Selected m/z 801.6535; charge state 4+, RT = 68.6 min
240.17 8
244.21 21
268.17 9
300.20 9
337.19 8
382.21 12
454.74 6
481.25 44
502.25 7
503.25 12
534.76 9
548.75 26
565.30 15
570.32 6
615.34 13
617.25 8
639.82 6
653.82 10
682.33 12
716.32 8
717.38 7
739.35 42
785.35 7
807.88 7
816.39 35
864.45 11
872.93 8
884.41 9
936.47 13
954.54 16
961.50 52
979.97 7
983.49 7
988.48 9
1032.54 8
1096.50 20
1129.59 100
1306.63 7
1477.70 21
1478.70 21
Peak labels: internal PLG (268.17); internal PLGN (382.21); y8^2+ (481.25); b4 (502.25); b9^2+ (548.75); y10^2+ (565.30); y5-H2O (570.32); b5 (615.34); internal PFENE (617.25); b11^2+ (653.82); b12^2+ (682.33); internal PFENEV (716.32); y6 (717.38); b13^2+ (739.35); b15-NH3^2+ (807.88); b15^2+ (816.39); y7 (864.45); b16^2+ (872.93); b8 (936.47); y8 (961.50); b19-NH3^2+ (979.97); b19^2+ (988.48); y9 (1032.54); b9 (1096.50); y10 (1129.59); b11 (1306.63); b13 (1477.70); b13 isotope (1478.70)
Best candidate: HNIHITGYC[Carbamidomethyl]PLGNPGISSGVPAPFENEVVK
Posterior probability: 99%
PTMs: carbamidomethylation on C9 | Theoretical neutral mass: 3202.5870 Da | Mass error: -0.6 ppm | Matched intensity: 82% | Bond coverage: 15 of 29 | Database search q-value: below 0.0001 | Precursor neutral mass: 3202.585 Da | Order not fixed by the main ion series: H1-H4, T6-Y8, P10-L11, P14-G15, S17-G19, E25-K30

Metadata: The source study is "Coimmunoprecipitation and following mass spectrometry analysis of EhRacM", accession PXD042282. Organism(s): Entamoeba histolytica HM-1:IMSS. Sample conditions: strain: HM-1:IMSS; material: trophozoites; genotype: empty vector (pEhEx-HA mock); treatment: DSP crosslinking; medium: BIS medium; extract: anti-HA co-immunoprecipitation eluate. For digestion, trypsin was used. Mass spectrometer: Orbitrap Fusion Lumos.